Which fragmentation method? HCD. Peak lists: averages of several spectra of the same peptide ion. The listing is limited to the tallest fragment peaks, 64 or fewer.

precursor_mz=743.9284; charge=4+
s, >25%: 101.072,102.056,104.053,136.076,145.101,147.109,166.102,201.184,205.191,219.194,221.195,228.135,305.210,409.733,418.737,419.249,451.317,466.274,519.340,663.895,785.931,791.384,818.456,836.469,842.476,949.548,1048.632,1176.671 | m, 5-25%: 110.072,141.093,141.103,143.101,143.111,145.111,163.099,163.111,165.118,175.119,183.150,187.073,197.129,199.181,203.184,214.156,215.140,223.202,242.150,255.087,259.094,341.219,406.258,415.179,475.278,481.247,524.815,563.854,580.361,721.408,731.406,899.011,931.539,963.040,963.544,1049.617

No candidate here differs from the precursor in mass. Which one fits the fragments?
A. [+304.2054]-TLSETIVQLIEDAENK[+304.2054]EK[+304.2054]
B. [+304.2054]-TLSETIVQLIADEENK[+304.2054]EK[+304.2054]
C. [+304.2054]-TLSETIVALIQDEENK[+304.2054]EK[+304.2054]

Chosen: A ([+304.2054]-TLSETIVQLIEDAENK[+304.2054]EK[+304.2054]). The matched b and y ions number 16 for A, 14 for B and 10 for C.

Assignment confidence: high
Fragment assignments: 451.317 -> y1, 580.361 -> y2, 563.854 -> y4²⁺, 419.249 -> y5³⁺, 663.895 -> y6²⁺, 721.408 -> y7²⁺, 785.931 -> y8²⁺, 842.476 -> y9²⁺, 899.011 -> y10²⁺, 963.040 -> y11²⁺, 406.258 -> b1, 519.340 -> b2, 836.469 -> b5, 949.548 -> b6, 1048.632 -> b7, 1176.671 -> b8, 818.456 -> b5-H2O, 931.539 -> b6-H2O, 341.219 -> int. IVQ, 101.072 -> immonium Q, 102.056 -> immonium E, 305.210 -> whole tag, 963.544 -> y11²⁺ isotope